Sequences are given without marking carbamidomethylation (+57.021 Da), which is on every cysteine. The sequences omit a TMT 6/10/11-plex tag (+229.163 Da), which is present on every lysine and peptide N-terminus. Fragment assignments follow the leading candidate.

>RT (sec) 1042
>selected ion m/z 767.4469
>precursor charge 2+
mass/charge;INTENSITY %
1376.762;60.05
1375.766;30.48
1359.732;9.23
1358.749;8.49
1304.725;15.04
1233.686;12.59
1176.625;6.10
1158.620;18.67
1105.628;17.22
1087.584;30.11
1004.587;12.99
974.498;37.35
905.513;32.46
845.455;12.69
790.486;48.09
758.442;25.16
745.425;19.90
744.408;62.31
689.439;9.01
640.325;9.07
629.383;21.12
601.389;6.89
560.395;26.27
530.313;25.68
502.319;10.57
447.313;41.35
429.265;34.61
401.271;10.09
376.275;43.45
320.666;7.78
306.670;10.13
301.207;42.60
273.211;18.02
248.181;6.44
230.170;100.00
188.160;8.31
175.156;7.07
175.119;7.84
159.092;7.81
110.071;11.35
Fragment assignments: [(376.275, "y1"), (447.313, "y2"), (560.395, "y3"), (689.439, "y4"), (790.486, "y5"), (905.513, "y6"), (1004.587, "y7"), (1105.628, "y8"), (1233.686, "y9"), (301.207, "b1"), (429.265, "b2"), (530.313, "b3"), (629.383, "b4"), (744.408, "b5"), (845.455, "b6"), (974.498, "b7"), (1087.584, "b8"), (1158.620, "b9"), (273.211, "a1"), (401.271, "a2"), (502.319, "a3"), (601.389, "a4"), (758.442, "parent-H2O^2"), (230.170, "whole tag")]
Top hit: AQTVDTEIAK, probability 0.99
Modified residues: only the fixed ones; Theoretical neutral mass: 1532.8816 Da; Error: -1.5 ppm; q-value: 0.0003

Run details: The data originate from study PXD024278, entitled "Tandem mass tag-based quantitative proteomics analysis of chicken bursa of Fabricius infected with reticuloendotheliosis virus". Species of origin: Gallus gallus. The sample: strain: specific-pathogen-free chicken; material: bursa of Fabricius; fraction: 5. The digesting enzyme was trypsin. The peptide ions were fragmented by HCD; the mass spectrometer was Q Exactive Plus.